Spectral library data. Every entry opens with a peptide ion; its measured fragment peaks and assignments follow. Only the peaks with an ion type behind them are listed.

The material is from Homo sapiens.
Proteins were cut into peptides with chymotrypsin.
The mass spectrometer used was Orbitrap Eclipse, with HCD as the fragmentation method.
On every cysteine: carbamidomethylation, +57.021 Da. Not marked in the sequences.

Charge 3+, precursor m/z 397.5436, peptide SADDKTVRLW
* {131.081, 52} (a2)
* {159.076, 17} (b2)
* {159.092, 11} (immonium W)
* {205.097, 7} (y1)
* {244.129, 9} (int DK)
* {270.192, 9} (int RL)
* {357.224, 8} (int TVR)
* {393.240, 6} (y6-NH3²⁺)
* {459.262, 6} (y7²⁺)
* {474.283, 17} (y3)
* {516.778, 8} (y8²⁺)
* {573.351, 42} (y4)
* {656.387, 10} (y5-H2O)
* {674.398, 100} (y5)
* {802.493, 15} (y6)
ID confidence: almost certain